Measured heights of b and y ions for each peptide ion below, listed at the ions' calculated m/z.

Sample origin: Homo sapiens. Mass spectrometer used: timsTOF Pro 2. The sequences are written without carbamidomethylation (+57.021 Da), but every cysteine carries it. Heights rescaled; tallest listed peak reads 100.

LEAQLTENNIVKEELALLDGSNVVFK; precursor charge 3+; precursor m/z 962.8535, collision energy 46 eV
555.314 : 38% [b5]
638.369 : 55% [y12++]
750.414 : 76% [y7]
865.441 : 72% [y8]
898.475 : 100% [b16++]
978.525 : 71% [y9]
1126.574 : 89% [b10]
1166.623 : 42% [y21++]
1223.165 : 67% [y22++]
1275.731 : 39% [y12]
1322.713 : 74% [y24++]

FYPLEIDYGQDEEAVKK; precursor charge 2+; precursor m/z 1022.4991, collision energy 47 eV
374.276 : 91% [y3]
408.192 : 75% [b3]
445.313 : 43% [y4]
521.276 : 73% [b4]
574.356 : 44% [y5]
650.318 : 54% [b5]
763.403 : 100% [b6]
818.425 : 44% [y7]
878.429 : 25% [b7]
1003.505 : 46% [y9]
1166.569 : 78% [y10]
1281.596 : 73% [y11]
1394.680 : 51% [y12]

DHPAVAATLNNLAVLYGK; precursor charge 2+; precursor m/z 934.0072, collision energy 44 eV
253.093 : 64% [b2]
367.198 : 71% [y3]
421.183 : 38% [b4]
480.282 : 70% [y4]
520.251 : 65% [b5]
579.350 : 46% [y5]
591.289 : 28% [b6]
650.387 : 54% [y6]
662.326 : 82% [b7]
763.373 : 68% [b8]
876.457 : 38% [b9]
877.514 : 100% [y8]
990.500 : 43% [b10]
991.557 : 80% [y9]
1104.543 : 48% [b11]
1104.641 : 57% [y10]
1205.689 : 45% [y11]
1276.726 : 26% [y12]
1288.664 : 37% [b13]
1347.763 : 43% [y13]
1387.733 : 55% [b14]
1446.832 : 39% [y14]
1614.921 : 85% [y16]

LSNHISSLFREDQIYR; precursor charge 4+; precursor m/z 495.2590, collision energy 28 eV
338.182 : 57% [y2]
452.225 : 32% [b4]
563.786 : 36% [y8++]
652.341 : 14% [b6]
663.844 : 50% [y10++]
700.352 : 59% [b12++]
707.360 : 100% [y11++]
739.373 : 21% [b7]
763.902 : 34% [y12++]
823.394 : 19% [y6]
832.431 : 49% [y13++]

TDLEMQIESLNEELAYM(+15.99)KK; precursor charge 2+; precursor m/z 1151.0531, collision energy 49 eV
422.243 : 83% [y3]
459.209 : 100% [b4]
585.307 : 44% [y4]
656.344 : 66% [y5]
718.308 : 32% [b6]
769.428 : 60% [y6]
831.392 : 52% [b7]
1341.672 : 39% [y11]
1470.714 : 84% [y12]

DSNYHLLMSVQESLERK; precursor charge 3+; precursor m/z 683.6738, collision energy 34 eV
381.211 : 57% [y6++]
432.257 : 39% [y3]
494.775 : 49% [y8++]
531.240 : 47% [b9++]
538.291 : 90% [y9++]
545.341 : 35% [y4]
617.231 : 72% [b5]
632.373 : 52% [y5]
660.353 : 100% [y11++]
709.324 : 80% [b12++]
716.895 : 58% [y12++]
730.315 : 42% [b6]
761.415 : 25% [y6]
785.424 : 79% [y13++]
843.400 : 56% [b7]
866.956 : 78% [y14++]
889.474 : 75% [y7]
951.954 : 57% [b16++]
974.440 : 47% [b8]
988.542 : 48% [y8]
1061.472 : 28% [b9]
1075.574 : 12% [y9]
1160.541 : 29% [b10]
1288.599 : 25% [b11]

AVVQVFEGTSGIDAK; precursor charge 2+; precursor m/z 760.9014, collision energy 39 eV
270.181 : 53% [b3]
333.177 : 100% [y3]
398.240 : 41% [b4]
497.308 : 55% [b5]
503.282 : 63% [y5]
590.314 : 35% [y6]
644.377 : 51% [b6]
748.384 : 51% [y8]
877.426 : 79% [y9]
931.488 : 29% [b9]
1024.495 : 54% [y10]
1075.542 : 17% [b11]
1123.563 : 50% [y11]
1188.626 : 40% [b12]
1251.622 : 20% [y12]

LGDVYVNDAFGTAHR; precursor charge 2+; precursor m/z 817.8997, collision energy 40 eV
286.140 : 93% [b3]
312.178 : 94% [y2]
383.215 : 32% [y3]
385.208 : 37% [b4]
484.263 : 50% [y4]
541.284 : 38% [y5]
548.271 : 100% [b5]
647.340 : 59% [b6]
688.353 : 57% [y6]
759.390 : 77% [y7]
761.383 : 36% [b7]
874.417 : 57% [y8]
876.410 : 35% [b8]
947.447 : 25% [b9]
988.460 : 97% [y9]
1087.528 : 55% [y10]
1094.515 : 38% [b10]
1250.591 : 76% [y11]
1252.584 : 23% [b12]
1349.660 : 12% [y12]
1460.680 : 30% [b14]
1521.708 : 30% [y14]